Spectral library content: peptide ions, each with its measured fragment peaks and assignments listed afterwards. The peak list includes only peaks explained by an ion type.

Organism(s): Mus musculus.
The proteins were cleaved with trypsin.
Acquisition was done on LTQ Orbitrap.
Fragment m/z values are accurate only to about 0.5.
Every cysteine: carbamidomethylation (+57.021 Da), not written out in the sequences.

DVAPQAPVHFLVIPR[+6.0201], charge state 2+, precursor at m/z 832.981
[
    278.24(0.02) (y2)
    391.30(0.05) (y3)
    577.79(0.04) (y10^2)
    582.24(0.04) (b6)
    603.51(0.04) (y5)
    690.63(1.00) (y12^2)
    725.94(0.20) (y13^2)
    750.58(0.04) (y6)
    775.73(0.14) (y14^2)
    1083.68(0.44) (y9)
    1084.77(0.10) (y9 iso1)
    1154.62(0.09) (y10)
    1155.75(0.02) (y10 iso1)
    1175.54(0.02) (b11)
    1274.64(0.10) (b12)
    1275.70(0.04) (b12 iso1)
    1379.74(0.04) (y12)
    1380.87(0.02) (y12 iso1)
    1387.72(0.08) (b13)
    1388.84(0.05) (b13 iso1)
]
Confidence: confident, 99%